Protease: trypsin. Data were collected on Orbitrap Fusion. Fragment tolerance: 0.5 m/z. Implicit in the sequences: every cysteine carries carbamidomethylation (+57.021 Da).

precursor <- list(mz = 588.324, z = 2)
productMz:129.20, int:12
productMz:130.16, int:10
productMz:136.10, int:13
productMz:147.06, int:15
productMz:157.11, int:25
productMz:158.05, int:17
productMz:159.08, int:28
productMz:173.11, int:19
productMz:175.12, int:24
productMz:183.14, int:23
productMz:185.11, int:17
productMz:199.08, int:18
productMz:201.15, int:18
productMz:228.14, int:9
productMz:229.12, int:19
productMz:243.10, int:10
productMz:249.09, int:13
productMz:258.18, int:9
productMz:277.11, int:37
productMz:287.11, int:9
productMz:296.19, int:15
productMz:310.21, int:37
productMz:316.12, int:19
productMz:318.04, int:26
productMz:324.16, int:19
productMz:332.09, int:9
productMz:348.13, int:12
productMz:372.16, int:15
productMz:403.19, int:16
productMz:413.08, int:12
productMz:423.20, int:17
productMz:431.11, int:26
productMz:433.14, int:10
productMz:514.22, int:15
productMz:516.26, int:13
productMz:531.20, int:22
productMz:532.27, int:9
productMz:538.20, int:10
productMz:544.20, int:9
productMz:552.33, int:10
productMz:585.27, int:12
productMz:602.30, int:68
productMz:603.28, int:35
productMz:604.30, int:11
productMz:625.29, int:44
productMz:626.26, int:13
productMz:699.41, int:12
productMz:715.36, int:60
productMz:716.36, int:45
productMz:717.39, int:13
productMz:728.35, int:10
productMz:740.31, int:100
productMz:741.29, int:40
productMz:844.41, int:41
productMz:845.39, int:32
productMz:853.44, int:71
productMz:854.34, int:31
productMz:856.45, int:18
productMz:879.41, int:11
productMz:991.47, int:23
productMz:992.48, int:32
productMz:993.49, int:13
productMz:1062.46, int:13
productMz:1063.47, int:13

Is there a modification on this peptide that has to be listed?
Negative.

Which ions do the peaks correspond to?
m/z 602.30: y5
m/z 715.36: y6
m/z 844.41: y7
m/z 603.28: y5 M+1
m/z 157.11: a2 or y1-H2O
m/z 175.12: y1
m/z 991.47: y8
m/z 531.20: y4
m/z 185.11: b2
m/z 403.19: y3
m/z 514.22: y4-NH3
m/z 1062.46: y9
m/z 585.27: y5-NH3
m/z 433.14: a4
m/z 332.09: b3
m/z 532.27: y4 M+1

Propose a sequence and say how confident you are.
LAFEIAQLDR (prob. 0.99)

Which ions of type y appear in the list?
y1, y3, y4, y5, y6, y7, y8 and y9.

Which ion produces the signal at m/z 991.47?
That peak, m/z 991.47, is y8: the last 8 residues (FEIAQLDR), charge 1+.